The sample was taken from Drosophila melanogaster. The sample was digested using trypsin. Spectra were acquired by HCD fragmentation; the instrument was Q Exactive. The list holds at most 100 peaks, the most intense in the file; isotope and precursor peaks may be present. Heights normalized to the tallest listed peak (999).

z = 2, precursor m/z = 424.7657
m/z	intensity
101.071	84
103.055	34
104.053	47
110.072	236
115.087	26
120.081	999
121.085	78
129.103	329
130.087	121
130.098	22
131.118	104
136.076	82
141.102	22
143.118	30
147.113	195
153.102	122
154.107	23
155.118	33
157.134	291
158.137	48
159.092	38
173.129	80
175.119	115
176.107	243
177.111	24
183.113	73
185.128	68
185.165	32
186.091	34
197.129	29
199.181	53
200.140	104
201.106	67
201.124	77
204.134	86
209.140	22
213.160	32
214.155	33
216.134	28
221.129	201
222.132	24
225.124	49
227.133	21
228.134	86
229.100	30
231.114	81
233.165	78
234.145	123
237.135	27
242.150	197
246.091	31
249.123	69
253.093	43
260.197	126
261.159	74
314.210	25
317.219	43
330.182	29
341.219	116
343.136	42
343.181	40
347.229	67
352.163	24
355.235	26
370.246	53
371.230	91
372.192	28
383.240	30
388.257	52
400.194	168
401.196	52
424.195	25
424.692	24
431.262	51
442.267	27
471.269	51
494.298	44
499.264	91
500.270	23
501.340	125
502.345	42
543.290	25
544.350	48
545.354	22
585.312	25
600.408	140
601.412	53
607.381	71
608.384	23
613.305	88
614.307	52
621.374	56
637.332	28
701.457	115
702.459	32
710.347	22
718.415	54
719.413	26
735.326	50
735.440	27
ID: IQLFLSK
Posterior probability: 95%
Also possible: -
Molecular formula: C41H69N9O10
Calculated mass: 847.5167 Da
Precursor error: +0.1 ppm
Cleavages seen: 6 of 6
Residues the ladder does not order: none
Ion assignments: Q immonium at 101.071 | F immonium at 120.081 | F immonium 13C at 121.085 | y1-H2O at 129.103 | y1-NH3 at 130.087 | y1 at 147.113 | a2 at 214.155 | y2-H2O at 216.134 | b2-NH3 at 225.124 | y2 at 234.145 | b2 at 242.150 | y3 at 347.229 | b3 at 355.235 | y4 at 494.298 | y5 at 607.381 | y5 13C at 608.384 | y6-NH3 at 718.415 | y6-NH3 13C at 719.413 | y6 at 735.440